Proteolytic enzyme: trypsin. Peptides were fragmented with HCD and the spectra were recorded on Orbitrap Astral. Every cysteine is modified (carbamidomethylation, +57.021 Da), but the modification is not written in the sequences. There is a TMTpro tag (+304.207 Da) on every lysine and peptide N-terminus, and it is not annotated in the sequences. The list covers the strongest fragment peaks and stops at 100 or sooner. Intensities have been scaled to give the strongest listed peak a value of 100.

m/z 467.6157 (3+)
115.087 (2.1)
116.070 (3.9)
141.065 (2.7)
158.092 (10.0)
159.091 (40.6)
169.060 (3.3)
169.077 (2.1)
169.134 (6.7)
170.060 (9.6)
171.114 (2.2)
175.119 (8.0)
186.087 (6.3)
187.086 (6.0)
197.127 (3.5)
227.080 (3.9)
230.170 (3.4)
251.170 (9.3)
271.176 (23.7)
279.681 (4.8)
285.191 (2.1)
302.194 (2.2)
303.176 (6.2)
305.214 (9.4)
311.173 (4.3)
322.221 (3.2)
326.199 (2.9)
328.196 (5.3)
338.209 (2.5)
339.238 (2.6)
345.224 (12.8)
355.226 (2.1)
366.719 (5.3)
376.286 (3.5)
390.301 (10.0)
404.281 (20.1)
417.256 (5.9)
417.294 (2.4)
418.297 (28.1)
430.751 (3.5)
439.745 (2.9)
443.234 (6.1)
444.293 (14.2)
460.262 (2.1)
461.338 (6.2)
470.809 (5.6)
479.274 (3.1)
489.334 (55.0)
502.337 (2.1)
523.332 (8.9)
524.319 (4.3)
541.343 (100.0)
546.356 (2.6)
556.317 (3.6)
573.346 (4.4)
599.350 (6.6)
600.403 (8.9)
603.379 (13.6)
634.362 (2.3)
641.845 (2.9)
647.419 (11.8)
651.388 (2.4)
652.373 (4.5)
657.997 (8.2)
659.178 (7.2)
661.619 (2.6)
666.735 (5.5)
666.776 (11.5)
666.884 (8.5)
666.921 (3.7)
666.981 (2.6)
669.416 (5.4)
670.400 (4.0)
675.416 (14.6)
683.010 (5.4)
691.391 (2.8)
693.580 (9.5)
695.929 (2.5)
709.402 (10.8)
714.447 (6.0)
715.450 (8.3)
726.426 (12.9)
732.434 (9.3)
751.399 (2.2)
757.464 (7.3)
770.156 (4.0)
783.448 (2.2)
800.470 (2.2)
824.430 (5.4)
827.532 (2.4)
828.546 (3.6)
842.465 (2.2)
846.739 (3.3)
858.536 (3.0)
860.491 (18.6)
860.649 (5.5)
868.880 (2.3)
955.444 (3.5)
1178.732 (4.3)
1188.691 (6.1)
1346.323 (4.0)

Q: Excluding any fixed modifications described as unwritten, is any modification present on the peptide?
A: None.

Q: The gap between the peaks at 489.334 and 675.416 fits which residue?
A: The two peaks differ by 186.082; this matches tryptophan (W), residue mass 186.079.

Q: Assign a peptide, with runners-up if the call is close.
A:
1) LAWGQPVGLR | secure

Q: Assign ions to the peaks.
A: 541.343 -> y5; 489.334 -> b2; 159.091 -> imm W; 418.297 -> b1; 271.176 -> y5^2; 860.491 -> b5; 675.416 -> b3; 444.293 -> y4; 726.426 -> y7; 345.224 -> y3; 647.419 -> a3; 709.402 -> y7-NH3; 158.092 -> y1-NH3; 390.301 -> a1; 305.214 -> intact tag; 732.434 -> b4; 175.119 -> y1; 169.134 -> int(PV-CO); 186.087 -> int(GQ); 461.338 -> a2; 328.196 -> y3-NH3; 652.373 -> y6-NH3; 524.319 -> y5-NH3; 197.127 -> int(PV); 171.114 -> int(GL)